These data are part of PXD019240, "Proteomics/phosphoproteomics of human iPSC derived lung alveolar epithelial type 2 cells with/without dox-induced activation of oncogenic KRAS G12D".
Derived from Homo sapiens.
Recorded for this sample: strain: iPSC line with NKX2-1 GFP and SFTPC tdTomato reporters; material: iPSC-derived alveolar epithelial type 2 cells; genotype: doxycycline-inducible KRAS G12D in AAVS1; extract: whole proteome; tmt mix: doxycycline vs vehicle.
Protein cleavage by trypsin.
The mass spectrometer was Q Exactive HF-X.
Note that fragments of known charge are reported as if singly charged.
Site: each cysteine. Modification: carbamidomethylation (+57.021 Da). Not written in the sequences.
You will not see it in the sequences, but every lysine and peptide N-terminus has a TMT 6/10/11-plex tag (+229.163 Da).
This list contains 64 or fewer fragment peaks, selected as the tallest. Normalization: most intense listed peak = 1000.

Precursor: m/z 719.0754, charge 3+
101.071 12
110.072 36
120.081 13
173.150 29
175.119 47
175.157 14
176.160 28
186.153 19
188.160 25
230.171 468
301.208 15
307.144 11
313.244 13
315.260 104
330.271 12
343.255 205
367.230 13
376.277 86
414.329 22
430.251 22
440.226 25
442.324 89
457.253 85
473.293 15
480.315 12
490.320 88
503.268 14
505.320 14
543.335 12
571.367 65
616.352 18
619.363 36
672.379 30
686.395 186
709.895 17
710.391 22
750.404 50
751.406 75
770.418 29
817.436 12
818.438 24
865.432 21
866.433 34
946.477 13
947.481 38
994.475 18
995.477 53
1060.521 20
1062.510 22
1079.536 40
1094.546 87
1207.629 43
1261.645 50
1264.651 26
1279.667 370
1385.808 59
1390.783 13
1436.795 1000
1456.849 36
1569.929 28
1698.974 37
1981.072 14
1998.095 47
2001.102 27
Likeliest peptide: AELEIQKDALEPGQR - fairly confident, 90%
Elemental formula: C88[13C]8H161N23[15N]2O30
Mass error: -0.3 ppm
Explained intensity: 21%
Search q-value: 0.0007
Protein: Adenine phosphoribosyltransferase (APRT, P07741)
Order not fixed by the main ion series: I5-D8, P12-Q14
What each peak is:
101.07,imm Q
175.12,y1
230.17,whole tag
301.21,b1
430.25,b2
440.23,y4-17
457.25,y4
543.34,b3
672.38,b4
770.42,y7
1385.81,b8
1456.85,b9
1569.93,b10
1698.97,b11